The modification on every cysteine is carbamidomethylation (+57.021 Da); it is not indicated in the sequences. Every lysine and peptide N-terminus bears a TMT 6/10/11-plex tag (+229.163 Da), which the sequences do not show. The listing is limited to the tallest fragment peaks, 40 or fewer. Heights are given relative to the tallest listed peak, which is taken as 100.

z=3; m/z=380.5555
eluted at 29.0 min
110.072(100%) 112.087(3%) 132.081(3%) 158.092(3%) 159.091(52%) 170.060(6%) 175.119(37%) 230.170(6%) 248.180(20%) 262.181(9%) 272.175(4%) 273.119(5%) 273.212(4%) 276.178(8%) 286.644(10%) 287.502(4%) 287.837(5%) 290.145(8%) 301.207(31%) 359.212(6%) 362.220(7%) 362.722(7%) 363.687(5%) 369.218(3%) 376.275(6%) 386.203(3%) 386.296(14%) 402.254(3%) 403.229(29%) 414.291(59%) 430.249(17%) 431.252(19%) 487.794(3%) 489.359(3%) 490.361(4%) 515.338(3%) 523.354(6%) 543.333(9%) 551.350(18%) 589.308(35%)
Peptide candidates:
#1 AIHWLDR, 0.99
Chemical formula: C50[13C]4H83N14[15N]O12
Calculated monoisotopic mass: 1138.6450 Da
Precursor error: -0.3 ppm
Explained intensity: 76%
Protein match: Malto-oligosyltrehalose trehalohydrolase (treZ, A0A6P1ZES5)
Position in protein: 251-257
Protein's organism: Oceanidesulfovibrio marinus
Precursor neutral mass: 1138.645 Da
Residues the ladder does not order: none
Labelled peaks:
110.072(100%)(immonium H) 112.087(3%)(immonium R-NH3) 132.081(3%)(?) 158.092(3%)(y1-NH3) 159.091(52%)(immonium W) 170.060(6%)(?) 175.119(37%)(y1) 230.170(6%)(cleaved tag) 248.180(20%)(?) 262.181(9%)(?) 272.175(4%)(?) 273.119(5%)(y2-NH3) 273.212(4%)(a1) 276.178(8%)(b3++) 286.644(10%)(y4-NH3++) 287.502(4%)(?) 287.837(5%)(?) 290.145(8%)(y2) 301.207(31%)(b1) 359.212(6%)(?) 362.220(7%)(?) 362.722(7%)(?) 363.687(5%)(y5++) 369.218(3%)(b4++) 376.275(6%)(?) 386.203(3%)(y3-NH3) 386.296(14%)(a2) 402.254(3%)(?) 403.229(29%)(y3) 414.291(59%)(b2) 430.249(17%)(?) 431.252(19%)(?) 487.794(3%)(?) 489.359(3%)(?) 490.361(4%)(?) 515.338(3%)(?) 523.354(6%)(a3) 543.333(9%)(?) 551.350(18%)(b3) 589.308(35%)(y4)

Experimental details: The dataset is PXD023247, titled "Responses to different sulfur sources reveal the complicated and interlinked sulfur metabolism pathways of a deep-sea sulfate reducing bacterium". Source organism: Oceanidesulfovibrio marinus. Sample details: run type: fraction series; strain: CS1; material: cells. The digestion used trypsin. The measurements used Q Exactive Plus as the mass spectrometer and HCD for fragmentation.